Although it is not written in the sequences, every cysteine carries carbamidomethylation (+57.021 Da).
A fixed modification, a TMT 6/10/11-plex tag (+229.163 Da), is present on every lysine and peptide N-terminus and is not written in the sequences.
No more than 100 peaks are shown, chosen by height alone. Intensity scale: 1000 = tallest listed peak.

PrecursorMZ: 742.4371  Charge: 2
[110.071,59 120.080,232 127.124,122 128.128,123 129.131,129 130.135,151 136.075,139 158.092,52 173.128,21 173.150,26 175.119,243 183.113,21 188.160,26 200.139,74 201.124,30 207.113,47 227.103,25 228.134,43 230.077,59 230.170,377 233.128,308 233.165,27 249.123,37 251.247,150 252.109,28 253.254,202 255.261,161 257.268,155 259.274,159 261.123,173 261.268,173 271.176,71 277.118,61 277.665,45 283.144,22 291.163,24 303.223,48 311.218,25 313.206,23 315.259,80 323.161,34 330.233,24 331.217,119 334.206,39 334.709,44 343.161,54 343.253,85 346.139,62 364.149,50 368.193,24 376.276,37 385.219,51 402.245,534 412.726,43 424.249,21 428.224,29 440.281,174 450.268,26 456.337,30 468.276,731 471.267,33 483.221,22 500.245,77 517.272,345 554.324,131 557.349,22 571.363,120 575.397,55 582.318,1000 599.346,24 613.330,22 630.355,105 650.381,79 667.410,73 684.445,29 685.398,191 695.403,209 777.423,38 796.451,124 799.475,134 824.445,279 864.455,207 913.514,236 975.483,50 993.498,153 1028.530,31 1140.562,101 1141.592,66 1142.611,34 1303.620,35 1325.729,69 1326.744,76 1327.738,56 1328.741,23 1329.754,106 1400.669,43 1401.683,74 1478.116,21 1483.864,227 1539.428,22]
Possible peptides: {"ILDLDNPVSIR": 0.90}
Molecular formula: C63[13C]4H115N16[15N]O20
Theoretical neutral mass: 1482.8609 Da
Mass error: -0.8 ppm
Intensity explained: 24%
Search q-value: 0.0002
Protein: Protein transport protein SEC24 (MGAL_10B011576, A0A8B6CK18)
Precursor neutral mass: 1482.860 Da
Stretches of unproven order: P7-I10
Peak assignments: tag reporter 127.124, tag reporter 128.128, tag reporter 129.131, tag reporter 130.135, y1-17 158.092, y1 175.119, intact tag 230.170, y2-17 271.176, y5-17^2 277.665, a1 315.259, b1 343.253, b2 456.337, y5-17 554.324, b3 571.363, b4 684.445, y6 685.398, b5 799.475, b6 913.514, y9 1028.530, parent 1483.864

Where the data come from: In terms of species, the sample is from Mytilus galloprovincialis. Sample conditions: material: oocytes; multiplexed conditions: seawater control, DMSO 1.5 M, ethylene glycol 1.5 M, each cryoprotectant with flash freezing or monitored slow freezing; fraction: 5. Proteins were digested with trypsin. Measured on LTQ Orbitrap Elite.